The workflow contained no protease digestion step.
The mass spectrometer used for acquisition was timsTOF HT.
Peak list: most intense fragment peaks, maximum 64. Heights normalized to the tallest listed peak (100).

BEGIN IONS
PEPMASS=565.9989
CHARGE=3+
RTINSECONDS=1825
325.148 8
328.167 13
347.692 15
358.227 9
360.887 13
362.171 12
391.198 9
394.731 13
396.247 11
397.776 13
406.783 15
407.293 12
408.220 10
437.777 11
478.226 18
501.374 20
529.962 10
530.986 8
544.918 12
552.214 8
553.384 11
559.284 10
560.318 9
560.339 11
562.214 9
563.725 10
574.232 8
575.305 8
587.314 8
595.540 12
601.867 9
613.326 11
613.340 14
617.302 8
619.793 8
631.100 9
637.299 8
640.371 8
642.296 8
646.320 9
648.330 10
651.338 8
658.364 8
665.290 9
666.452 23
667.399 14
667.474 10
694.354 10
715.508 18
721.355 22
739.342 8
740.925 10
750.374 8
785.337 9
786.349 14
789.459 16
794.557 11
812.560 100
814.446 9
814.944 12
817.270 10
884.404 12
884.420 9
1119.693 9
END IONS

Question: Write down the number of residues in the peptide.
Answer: Length: 15 residues.

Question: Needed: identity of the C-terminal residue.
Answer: Lysine, K.

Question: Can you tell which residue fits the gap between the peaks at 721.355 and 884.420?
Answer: Delta = 163.065; match: tyrosine (Y) (residue mass 163.063).

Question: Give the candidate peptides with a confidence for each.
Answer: SKFDVSGYPTIKILK (almost certain)

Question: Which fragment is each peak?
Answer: 362.171 -> FDV internal; 391.198 -> KFD internal; 397.776 -> y(7)-H2O^2; 406.783 -> y(7)^2; 478.226 -> b(4); 501.374 -> y(4); 559.284 -> b(5)-H2O; 560.318 -> parent-NH3^3; 560.339 -> y(10)^2; 646.320 -> b(6)-H2O; 666.452 -> PTIKIL internal; 667.399 -> y(12)^2; 715.508 -> y(6); 721.355 -> b(7); 740.925 -> y(13)^2; 794.557 -> y(7)-H2O; 812.560 -> y(7); 884.420 -> b(8); 1119.693 -> y(10)